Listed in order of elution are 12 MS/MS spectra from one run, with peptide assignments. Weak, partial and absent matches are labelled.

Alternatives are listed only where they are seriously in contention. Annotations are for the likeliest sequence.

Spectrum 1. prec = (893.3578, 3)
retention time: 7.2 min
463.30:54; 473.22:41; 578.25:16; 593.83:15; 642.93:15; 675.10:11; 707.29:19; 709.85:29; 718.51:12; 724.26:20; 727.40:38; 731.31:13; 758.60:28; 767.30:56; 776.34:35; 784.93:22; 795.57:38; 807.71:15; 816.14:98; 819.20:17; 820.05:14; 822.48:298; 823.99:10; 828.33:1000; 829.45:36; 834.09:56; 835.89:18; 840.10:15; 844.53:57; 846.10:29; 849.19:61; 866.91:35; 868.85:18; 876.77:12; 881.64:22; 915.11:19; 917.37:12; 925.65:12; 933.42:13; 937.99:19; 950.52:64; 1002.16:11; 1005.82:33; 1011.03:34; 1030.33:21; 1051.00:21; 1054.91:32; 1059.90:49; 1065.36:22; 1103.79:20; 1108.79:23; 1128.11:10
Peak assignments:
- 463.30: y2
- 727.40: y10-98^2
- 758.60: b11-98^2
- 776.34: y10^2
- 784.93: y11-98^2
- 816.14: b12-98^2
- 828.33: b6-17
- 829.45: b6-17+i
- 834.09: y11^2
- 950.52: y6
- 1051.00: b15^2
- 1054.91: y16-98^2
- 1065.36: y7
Peptide: (+229.16)-QNGSNDS(+79.97)DRYS(+79.97)DNEEDSK(+229.16)
Match confidence: 70%
Also possible: (+229.16)-QNGS(+79.97)NDSDRYS(+79.97)DNEEDSK(+229.16) (confidence 20%)

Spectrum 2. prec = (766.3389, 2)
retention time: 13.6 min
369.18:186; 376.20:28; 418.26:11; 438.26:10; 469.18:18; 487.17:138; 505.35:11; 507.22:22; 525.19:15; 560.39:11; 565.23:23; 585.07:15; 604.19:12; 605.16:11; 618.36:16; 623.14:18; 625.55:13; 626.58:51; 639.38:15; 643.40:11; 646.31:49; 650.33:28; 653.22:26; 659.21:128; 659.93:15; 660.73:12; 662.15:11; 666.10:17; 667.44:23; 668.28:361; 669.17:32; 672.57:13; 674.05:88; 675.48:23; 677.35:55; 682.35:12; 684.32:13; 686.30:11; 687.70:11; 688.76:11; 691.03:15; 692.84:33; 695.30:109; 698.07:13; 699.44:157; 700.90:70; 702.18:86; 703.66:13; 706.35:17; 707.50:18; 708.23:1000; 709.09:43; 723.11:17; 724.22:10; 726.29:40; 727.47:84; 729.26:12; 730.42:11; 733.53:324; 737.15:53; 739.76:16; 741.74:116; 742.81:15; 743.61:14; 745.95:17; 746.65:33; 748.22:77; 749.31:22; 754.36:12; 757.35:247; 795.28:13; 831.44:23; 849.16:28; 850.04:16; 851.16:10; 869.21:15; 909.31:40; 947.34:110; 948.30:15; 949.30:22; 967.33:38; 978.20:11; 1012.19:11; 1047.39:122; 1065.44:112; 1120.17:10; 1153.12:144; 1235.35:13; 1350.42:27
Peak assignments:
- 369.18: y3
- 487.17: b3-98
- 737.15: y6
- 757.35: p-18^2
- 909.31: b6
- 947.34: y8
- 948.30: y8+i
- 1065.44: b8-98
Peptide: (+229.16)-STS(+79.97)PINSS(+79.97)PPR
Match confidence: 80%
Also possible: (+229.16)-STS(+79.97)PINS(+79.97)SPPR (confidence 10%)

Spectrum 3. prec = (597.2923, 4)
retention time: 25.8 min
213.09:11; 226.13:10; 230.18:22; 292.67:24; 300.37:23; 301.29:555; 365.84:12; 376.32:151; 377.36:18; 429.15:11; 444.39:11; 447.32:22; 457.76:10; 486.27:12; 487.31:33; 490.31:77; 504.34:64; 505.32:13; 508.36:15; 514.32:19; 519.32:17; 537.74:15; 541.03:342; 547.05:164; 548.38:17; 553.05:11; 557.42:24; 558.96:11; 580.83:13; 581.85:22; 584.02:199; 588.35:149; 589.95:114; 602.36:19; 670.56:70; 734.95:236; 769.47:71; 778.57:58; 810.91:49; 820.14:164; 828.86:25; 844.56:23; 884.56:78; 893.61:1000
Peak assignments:
- 301.29: y3^2
- 376.32: y1
- 377.36: y1+i
- 487.31: y2-17
- 504.34: y2
- 505.32: y2+i
- 670.56: b10^2
- 734.95: b11^2
- 769.47: b12-18^2
- 778.57: b12^2
- 820.14: b13-18^2
- 828.86: b13^2
- 844.56: b14-98^2
- 884.56: b14-18^2
- 893.61: b14^2
Peptide: (+229.16)-SRPTSEGS(+79.97)DIESTEPQK(+229.16)
Match confidence: 80%
Also possible: (+229.16)-SRPTSEGSDIES(+79.97)TEPQK(+229.16) (confidence 10%); (+229.16)-SRPTS(+79.97)EGSDIESTEPQK(+229.16) (confidence 5%)

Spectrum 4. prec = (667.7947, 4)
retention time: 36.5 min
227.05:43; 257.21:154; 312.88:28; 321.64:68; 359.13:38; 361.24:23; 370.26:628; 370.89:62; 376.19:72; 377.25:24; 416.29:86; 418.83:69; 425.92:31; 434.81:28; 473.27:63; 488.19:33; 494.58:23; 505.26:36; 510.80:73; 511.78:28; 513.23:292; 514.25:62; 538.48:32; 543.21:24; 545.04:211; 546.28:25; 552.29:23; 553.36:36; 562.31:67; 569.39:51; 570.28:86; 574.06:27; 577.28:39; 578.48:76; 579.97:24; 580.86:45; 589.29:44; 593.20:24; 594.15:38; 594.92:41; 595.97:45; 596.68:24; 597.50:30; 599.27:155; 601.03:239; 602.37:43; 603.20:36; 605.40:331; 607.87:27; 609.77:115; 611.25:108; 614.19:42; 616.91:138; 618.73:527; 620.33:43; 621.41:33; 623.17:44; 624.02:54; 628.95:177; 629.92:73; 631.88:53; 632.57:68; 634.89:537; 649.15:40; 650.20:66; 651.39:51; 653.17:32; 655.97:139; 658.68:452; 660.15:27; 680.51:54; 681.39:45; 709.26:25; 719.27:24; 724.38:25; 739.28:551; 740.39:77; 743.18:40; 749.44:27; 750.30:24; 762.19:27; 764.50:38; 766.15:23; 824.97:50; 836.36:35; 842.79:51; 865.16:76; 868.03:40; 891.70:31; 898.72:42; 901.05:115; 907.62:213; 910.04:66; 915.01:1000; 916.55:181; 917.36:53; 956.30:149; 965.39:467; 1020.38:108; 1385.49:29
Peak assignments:
- 257.21: y5^2
- 359.13: b1
- 370.26: y7^2 or b5^2
- 416.29: y4
- 488.19: b2
- 513.23: y5
- 514.25: y5+i
- 611.25: y11^2
- 616.91: b10^2
- 739.28: y7 or b5
- 836.36: b6
- 901.05: b16^2
- 916.55: b17-98^2 or y19-98^2
- 956.30: b17-18^2 or y19-18^2
- 965.39: y19^2 or b17^2
- 1020.38: b8
Peptide: (+229.16)-EEGPPPPSPDGASS(+79.97)DAEPEPPSGR
Match confidence: 90%
Also possible: (+229.16)-EEGPPPPSPDGAS(+79.97)SDAEPEPPSGR (confidence 5%)

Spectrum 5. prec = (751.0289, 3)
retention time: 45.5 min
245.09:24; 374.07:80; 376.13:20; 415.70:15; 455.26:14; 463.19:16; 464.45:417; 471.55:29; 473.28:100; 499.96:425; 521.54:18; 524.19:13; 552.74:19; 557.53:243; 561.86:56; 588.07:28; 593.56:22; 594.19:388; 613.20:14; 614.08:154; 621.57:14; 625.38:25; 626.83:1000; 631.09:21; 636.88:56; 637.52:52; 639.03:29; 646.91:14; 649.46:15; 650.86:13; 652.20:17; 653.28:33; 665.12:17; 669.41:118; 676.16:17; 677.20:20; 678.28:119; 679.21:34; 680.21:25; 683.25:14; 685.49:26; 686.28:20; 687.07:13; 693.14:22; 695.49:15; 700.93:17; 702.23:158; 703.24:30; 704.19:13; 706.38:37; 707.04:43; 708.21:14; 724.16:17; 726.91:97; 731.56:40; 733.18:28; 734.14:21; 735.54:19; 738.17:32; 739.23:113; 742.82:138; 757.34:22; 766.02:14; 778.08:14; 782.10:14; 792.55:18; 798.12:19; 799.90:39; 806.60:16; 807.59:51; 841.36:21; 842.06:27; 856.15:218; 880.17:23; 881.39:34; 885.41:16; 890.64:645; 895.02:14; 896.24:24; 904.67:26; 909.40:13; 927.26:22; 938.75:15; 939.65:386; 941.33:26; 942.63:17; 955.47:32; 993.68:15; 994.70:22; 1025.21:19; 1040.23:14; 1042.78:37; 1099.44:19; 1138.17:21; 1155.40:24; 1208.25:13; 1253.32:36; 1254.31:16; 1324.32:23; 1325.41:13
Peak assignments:
- 464.45: b6^2
- 473.28: b2
- 614.08: y11-98^2
- 706.38: y12^2
- 739.23: y4
- 757.34: b14-98^2
- 927.26: b6
Peptide: (+229.16)-RSSS(+79.97)LSDGGDAGLVPS(+79.97)K(+229.16)
Match confidence: 40%
Also possible: (+229.16)-RSS(+79.97)SLSDGGDAGLVPS(+79.97)K(+229.16) (confidence 25%); (+229.16)-RSSSLS(+79.97)DGGDAGLVPS(+79.97)K(+229.16) (confidence 15%); (+229.16)-RS(+79.97)SSLSDGGDAGLVPS(+79.97)K(+229.16) (confidence 10%)

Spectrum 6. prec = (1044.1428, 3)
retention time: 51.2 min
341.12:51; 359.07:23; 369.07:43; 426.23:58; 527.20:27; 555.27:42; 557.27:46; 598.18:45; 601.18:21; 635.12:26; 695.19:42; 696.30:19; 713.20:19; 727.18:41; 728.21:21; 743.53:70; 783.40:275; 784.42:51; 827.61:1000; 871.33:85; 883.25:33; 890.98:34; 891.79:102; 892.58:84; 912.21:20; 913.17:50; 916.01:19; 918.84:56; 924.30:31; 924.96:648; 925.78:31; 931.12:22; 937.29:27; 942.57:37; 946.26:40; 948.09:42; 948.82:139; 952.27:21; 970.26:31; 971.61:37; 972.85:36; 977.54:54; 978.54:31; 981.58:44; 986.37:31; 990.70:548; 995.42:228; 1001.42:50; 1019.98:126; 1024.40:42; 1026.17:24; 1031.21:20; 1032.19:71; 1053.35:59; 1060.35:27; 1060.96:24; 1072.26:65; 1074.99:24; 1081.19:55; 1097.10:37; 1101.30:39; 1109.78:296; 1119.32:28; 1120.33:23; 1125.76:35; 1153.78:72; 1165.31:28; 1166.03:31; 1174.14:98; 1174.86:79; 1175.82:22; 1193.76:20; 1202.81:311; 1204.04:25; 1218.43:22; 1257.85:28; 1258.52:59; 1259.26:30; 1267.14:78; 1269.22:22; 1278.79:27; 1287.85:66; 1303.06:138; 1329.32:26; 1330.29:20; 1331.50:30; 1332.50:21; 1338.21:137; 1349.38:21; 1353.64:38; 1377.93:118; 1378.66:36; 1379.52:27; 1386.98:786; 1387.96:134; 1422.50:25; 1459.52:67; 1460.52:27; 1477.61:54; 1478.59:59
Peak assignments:
- 341.12: b4-18
- 359.07: b4
- 426.23: y4
- 527.20: b6
- 557.27: y5
- 598.18: b7
- 727.18: b8
- 728.21: b8+i
- 783.40: y7
- 827.61: y13^2
- 891.79: y14^2
- 924.96: y24^3
- 948.82: y25^3
- 990.70: y16^2
- 1053.35: b12-98
- 1081.19: y17^2
- 1109.78: y18^2
- 1174.14: y19^2 or b22-98^2
- 1202.81: y20^2
- 1267.14: y21^2
- 1303.06: y22^2
- 1338.21: y23^2
- 1349.38: b14
- 1377.93: y24-18^2
- 1386.98: y24^2
- 1477.61: b15
Peptide: (+42.01)-SASAPAAEGEGT(+79.97)PTQPASEK(+229.16)EPEMPGPR
Match confidence: 99%

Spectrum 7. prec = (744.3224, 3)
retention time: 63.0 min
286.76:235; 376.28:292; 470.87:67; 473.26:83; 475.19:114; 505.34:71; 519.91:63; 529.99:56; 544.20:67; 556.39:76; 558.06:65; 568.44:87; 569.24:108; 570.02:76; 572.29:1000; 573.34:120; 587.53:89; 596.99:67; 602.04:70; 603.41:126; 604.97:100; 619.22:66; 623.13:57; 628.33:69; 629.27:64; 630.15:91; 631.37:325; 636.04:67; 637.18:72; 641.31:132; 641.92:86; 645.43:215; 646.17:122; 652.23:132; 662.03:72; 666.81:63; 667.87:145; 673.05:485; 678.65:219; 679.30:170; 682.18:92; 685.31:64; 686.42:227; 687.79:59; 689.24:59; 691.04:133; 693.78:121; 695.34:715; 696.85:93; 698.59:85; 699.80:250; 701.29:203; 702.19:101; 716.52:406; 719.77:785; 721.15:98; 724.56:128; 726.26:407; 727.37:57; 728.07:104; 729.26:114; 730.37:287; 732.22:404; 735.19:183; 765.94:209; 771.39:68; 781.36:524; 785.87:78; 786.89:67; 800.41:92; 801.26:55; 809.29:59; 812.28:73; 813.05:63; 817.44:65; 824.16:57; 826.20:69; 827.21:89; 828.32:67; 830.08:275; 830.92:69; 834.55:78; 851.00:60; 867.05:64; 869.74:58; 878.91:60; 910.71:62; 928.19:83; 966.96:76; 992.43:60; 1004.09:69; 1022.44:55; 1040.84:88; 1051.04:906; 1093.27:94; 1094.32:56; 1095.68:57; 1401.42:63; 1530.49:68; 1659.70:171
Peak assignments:
- 286.76: y3^2
- 376.28: y1
- 475.19: y2
- 572.29: y3
- 573.34: y3+i
- 587.53: b7-98^2
- 623.13: b3
- 652.23: b8-98^2
- 701.29: y4 or b8^2
- 716.52: b9-98^2
- 765.94: b9^2
- 781.36: b10-98^2
- 809.29: b4
- 830.08: b11-98^2 or b10^2
- 878.91: b11^2
- 928.19: b12^2
- 1401.42: b8
- 1530.49: b9
- 1659.70: b10
Peptide: (+229.16)-TYEWS(+79.97)S(+79.97)EEEEPVK(+229.16)
Match confidence: 85%

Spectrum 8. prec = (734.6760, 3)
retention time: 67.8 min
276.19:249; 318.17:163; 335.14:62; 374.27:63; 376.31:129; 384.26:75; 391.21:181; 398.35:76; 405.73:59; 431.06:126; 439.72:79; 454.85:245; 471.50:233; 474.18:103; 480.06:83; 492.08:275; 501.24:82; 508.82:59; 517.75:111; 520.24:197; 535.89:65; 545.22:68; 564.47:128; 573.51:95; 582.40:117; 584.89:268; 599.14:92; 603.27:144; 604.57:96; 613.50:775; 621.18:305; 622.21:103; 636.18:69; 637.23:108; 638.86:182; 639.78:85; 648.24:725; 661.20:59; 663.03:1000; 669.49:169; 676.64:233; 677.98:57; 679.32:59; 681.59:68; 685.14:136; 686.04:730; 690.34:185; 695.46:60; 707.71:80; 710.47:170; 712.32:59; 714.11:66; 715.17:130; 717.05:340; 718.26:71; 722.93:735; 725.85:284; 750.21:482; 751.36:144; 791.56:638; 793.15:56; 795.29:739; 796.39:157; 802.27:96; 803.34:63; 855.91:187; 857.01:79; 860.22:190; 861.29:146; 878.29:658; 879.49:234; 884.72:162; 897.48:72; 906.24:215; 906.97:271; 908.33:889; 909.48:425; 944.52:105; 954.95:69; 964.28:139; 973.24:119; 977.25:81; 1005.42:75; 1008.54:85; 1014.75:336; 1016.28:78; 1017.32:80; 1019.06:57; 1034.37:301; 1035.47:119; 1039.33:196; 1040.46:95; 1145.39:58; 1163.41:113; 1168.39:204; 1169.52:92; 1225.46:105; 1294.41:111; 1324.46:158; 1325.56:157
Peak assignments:
- 276.19: y2
- 391.21: y3
- 439.72: y7^2
- 474.18: y4-18
- 492.08: y4
- 501.24: b3-98
- 508.82: y9-18^2
- 517.75: y9^2
- 535.89: b8-98^2
- 564.47: b9-98^2
- 582.40: y10^2
- 584.89: b8^2
- 599.14: b3
- 613.50: b9^2
- 621.18: y5
- 622.21: y5+i
- 648.24: y11^2
- 663.03: b10^2
- 677.98: b11-98^2
- 750.21: y6
- 751.36: y6+i
- 791.56: b12^2
- 795.29: b5
- 796.39: b5+i
- 802.27: y14^2
- 855.91: b13^2
- 878.29: y7
- 897.48: b14-18^2
- 906.24: b14^2
- 908.33: b6
- 909.48: b6+i
- 954.95: b15-18^2
- 1005.42: b16-18^2
- 1014.75: b16^2
- 1017.32: y9-17
- 1034.37: y9
- 1035.47: y9+i
- 1039.33: b7
- 1040.46: b7+i
- 1145.39: y10-18
- 1163.41: y10
- 1168.39: b8
- 1169.52: b8+i
- 1225.46: b9
- 1294.41: y11
- 1324.46: b10
- 1325.56: b10+i
Peptide: (+229.16)-TST(+79.97)PVIMEGVQEETDTR
Match confidence: 45%
Also possible: (+229.16)-TS(+79.97)TPVIMEGVQEETDTR (confidence 35%); (+229.16)-T(+79.97)STPVIMEGVQEETDTR (confidence 15%)

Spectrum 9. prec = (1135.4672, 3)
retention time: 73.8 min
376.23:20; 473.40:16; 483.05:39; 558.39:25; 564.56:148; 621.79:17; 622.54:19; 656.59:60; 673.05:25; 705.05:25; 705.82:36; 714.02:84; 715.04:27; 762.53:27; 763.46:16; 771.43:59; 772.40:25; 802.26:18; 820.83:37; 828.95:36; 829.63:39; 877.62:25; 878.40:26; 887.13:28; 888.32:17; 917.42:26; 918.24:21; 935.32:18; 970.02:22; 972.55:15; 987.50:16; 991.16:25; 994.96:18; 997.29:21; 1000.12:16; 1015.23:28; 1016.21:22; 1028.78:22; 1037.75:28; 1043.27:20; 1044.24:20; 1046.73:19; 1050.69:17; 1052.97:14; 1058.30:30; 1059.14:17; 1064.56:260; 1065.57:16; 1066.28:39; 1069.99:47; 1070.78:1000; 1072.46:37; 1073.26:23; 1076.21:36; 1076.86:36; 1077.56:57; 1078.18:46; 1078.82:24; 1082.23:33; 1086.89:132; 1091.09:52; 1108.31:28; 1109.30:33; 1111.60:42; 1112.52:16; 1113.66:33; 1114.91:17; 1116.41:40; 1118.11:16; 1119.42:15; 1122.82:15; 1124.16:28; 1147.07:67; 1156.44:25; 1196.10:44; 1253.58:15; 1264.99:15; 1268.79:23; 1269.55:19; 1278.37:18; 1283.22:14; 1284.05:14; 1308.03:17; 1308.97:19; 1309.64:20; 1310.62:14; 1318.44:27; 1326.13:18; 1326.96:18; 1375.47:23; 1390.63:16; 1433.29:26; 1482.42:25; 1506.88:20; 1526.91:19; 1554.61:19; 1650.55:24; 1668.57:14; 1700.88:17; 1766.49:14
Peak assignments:
- 483.05: y5^2
- 558.39: b4-98
- 564.56: y6^2
- 714.02: y9-98^2
- 771.43: b5
- 772.40: b5+i
- 1064.56: b8-98
- 1065.57: b8-98+i
- 1082.23: b16^2
- 1268.79: y18-98^2
- 1375.47: y19^2
Peptide: (+229.16)-DS(+79.97)GSDEDFLMEDDDDS(+79.97)DYGSSK(+229.16)K(+229.16)
Match confidence: 40%
Also possible: (+229.16)-DSGS(+79.97)DEDFLMEDDDDS(+79.97)DYGSSK(+229.16)K(+229.16) (confidence 35%); (+229.16)-DS(+79.97)GSDEDFLMEDDDDSDYGS(+79.97)SK(+229.16)K(+229.16) (confidence 10%); (+229.16)-DSGS(+79.97)DEDFLMEDDDDSDYGS(+79.97)SK(+229.16)K(+229.16) (confidence 10%)

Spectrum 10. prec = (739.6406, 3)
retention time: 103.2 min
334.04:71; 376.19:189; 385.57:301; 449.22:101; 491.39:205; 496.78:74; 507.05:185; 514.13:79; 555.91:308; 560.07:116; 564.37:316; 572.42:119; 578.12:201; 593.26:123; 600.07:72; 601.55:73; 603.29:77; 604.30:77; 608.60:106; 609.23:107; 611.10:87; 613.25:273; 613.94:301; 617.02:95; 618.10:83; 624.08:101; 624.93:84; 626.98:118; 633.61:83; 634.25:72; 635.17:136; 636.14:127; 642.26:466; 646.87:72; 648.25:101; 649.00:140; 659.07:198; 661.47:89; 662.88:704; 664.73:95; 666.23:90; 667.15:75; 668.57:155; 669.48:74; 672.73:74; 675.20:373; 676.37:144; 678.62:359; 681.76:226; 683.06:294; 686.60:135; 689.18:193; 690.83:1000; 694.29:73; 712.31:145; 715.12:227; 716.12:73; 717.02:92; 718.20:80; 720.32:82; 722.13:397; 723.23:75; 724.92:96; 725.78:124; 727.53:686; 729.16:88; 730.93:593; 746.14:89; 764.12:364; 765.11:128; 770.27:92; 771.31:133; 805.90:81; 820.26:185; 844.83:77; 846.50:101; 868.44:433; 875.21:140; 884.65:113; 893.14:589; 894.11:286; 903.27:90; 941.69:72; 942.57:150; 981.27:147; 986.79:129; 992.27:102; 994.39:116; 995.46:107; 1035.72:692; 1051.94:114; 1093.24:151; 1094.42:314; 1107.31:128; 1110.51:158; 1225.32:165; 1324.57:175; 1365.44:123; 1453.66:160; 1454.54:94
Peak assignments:
- 334.04: y2
- 449.22: y3
- 555.91: b8^2
- 560.07: y4-18
- 564.37: b9-98^2
- 578.12: y4
- 604.30: b9-18^2
- 613.25: b9^2
- 662.88: b10^2
- 678.62: b11-98^2
- 727.53: b11^2
- 746.14: y5-18
- 764.12: y5
- 765.11: y5+i
- 770.27: b6-98
- 771.31: b12-98^2
- 820.26: b12^2
- 868.44: b6
- 875.21: y6-18
- 893.14: y6
- 894.11: y6+i
- 942.57: b14^2
- 981.27: b7
- 992.27: y7
- 1035.72: b15^2
- 1107.31: y8
- 1110.51: b8
- 1225.32: b9
- 1324.57: b10
- 1453.66: b11
- 1454.54: b11+i
Peptide: (+229.16)-VDAS(+79.97)GELEDVEWEDWE
Match confidence: 90%

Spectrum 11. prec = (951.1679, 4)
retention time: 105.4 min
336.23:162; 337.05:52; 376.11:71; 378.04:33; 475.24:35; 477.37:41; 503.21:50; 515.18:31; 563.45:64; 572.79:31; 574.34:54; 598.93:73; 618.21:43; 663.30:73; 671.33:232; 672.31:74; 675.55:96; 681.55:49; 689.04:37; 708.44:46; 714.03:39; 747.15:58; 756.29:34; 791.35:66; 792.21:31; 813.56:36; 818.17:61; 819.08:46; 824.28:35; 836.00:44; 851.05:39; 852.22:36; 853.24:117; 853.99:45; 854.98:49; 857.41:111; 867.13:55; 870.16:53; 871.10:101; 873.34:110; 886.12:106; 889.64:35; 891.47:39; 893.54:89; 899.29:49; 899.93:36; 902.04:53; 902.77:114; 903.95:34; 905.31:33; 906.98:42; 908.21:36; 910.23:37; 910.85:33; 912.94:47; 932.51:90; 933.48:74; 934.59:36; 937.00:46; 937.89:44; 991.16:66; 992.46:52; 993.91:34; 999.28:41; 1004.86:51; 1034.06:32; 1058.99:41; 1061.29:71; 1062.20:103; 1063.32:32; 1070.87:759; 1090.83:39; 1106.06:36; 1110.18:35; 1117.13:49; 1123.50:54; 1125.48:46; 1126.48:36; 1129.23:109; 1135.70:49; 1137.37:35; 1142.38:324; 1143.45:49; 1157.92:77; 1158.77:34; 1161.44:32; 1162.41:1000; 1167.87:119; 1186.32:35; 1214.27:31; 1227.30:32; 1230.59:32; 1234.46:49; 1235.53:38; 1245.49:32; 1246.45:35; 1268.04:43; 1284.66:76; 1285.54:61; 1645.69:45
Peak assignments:
- 336.23: y4^2
- 515.18: b4
- 574.34: y3
- 671.33: y4
- 672.31: y4+i
- 791.35: b6
- 792.21: b6+i
- 1070.87: y18^2
- 1125.48: y8
- 1126.48: y8+i
- 1234.46: b10
- 1284.66: y22^2
Peptide: (+42.01)-MEDPFEEADQPTTEPGM(+15.99)VLDSVEAGDTT(+79.97)PPTK(+229.16)
Match confidence: 85%
Also possible: (+42.01)-MEDPFEEADQPTTEPGM(+15.99)VLDSVEAGDT(+79.97)TPPTK(+229.16) (confidence 10%)

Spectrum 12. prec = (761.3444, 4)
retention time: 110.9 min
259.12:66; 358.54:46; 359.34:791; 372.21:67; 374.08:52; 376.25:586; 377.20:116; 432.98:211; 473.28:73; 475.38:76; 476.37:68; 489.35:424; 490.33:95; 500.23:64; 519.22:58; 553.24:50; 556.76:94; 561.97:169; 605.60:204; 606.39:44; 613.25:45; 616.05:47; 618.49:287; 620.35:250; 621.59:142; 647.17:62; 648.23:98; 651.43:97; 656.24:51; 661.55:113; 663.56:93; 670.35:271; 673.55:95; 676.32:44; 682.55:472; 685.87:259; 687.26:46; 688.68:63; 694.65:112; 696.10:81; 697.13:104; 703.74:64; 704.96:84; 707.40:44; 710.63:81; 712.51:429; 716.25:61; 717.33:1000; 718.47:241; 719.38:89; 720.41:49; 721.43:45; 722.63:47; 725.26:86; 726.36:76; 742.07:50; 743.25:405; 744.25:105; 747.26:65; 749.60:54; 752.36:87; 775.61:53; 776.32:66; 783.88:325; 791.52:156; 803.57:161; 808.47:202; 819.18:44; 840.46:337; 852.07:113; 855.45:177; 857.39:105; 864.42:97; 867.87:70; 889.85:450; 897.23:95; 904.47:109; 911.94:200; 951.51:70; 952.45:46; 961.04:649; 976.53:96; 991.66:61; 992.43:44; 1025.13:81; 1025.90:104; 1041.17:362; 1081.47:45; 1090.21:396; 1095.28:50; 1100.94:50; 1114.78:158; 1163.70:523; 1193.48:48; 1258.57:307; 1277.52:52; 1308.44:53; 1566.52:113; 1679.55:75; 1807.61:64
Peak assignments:
- 359.34: b1 or y4^2
- 376.25: y1
- 377.20: y1+i
- 432.98: y5^2
- 489.35: y2
- 490.33: y2+i
- 561.97: y7^2
- 618.49: y8^2
- 620.35: y3
- 670.35: b4-98
- 682.55: y9^2
- 717.33: y4
- 718.47: y4+i
- 783.88: b10^2
- 791.52: b11-98^2
- 803.57: y11^2
- 840.46: b11^2
- 855.45: b12-98^2
- 864.42: y5
- 867.87: y12^2
- 897.23: b5
- 904.47: b12^2
- 911.94: b13-98^2
- 961.04: b13^2
- 976.53: b14-98^2 or y6-17
- 1025.90: b14^2
- 1041.17: b15-98^2
- 1090.21: b15^2
- 1114.78: b16-98^2
- 1163.70: b16^2
- 1308.44: b8
- 1566.52: b10
- 1679.55: b11
- 1807.61: b12
Peptide: (+229.16)-ELS(+79.97)EES(+79.97)EDEELQLEEFPMLK(+229.16)
Match confidence: 99%

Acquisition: This sample is of Homo sapiens origin. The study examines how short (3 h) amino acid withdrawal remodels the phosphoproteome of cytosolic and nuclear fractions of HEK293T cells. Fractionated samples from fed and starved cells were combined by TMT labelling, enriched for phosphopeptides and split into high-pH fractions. Recorded for this sample: strain: HEK293T; material: cells; extract: phosphopeptide enrichment (Fe-NTA); fraction: 2. For digestion, trypsin was used. The mass spectrometer used was Orbitrap Fusion Lumos, with CID as the fragmentation method. Fragment m/z values are accurate only to about 0.5.